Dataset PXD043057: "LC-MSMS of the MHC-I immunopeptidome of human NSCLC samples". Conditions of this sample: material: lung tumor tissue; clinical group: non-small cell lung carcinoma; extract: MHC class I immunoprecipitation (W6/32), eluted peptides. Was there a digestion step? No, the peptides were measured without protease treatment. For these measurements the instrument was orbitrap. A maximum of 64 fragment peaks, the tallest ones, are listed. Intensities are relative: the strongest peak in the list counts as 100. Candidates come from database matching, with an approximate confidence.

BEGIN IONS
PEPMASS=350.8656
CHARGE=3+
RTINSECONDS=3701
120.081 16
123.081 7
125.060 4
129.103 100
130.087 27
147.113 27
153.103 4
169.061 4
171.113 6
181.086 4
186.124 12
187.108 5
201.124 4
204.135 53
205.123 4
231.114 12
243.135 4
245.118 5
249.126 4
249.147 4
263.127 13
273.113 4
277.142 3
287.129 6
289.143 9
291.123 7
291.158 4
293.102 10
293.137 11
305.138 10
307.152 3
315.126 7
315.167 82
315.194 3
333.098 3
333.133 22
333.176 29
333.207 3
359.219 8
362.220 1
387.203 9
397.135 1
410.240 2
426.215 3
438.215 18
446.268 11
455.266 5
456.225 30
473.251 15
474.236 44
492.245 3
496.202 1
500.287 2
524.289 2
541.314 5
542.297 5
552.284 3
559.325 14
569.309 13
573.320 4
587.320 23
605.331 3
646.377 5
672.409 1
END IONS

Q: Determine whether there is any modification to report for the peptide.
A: None to report.

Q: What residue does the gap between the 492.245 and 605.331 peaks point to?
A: The residue matching the gap of 113.086 is leucine or isoleucine (L/I), residue mass 113.084.

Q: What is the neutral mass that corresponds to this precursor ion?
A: The expression (m/z − 1.00728) × 3 evaluates to 1049.575 Da.

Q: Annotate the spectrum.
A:
m/z 147.113: y1 +K
m/z 204.135: y2 +G
m/z 333.176: y3 +E
m/z 646.377: y6 +SLI
m/z 492.245: b4
m/z 605.331: b5 +L
m/z 129.103: y1-18
m/z 130.087: y1-17
m/z 186.124: y2-18
m/z 187.108: y2-17
m/z 315.167: y3-18
m/z 387.203: b3-18
m/z 474.236: b4-18
m/z 587.320: b5-18
m/z 249.126: a2
m/z 201.124: int(SL)
m/z 243.135: int(IE)
m/z 120.081: F immonium

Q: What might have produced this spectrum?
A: EFKSLIEGK (prob. 0.99)

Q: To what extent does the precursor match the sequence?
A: Theoretical m/z 350.8658; mass error -0.7 ppm.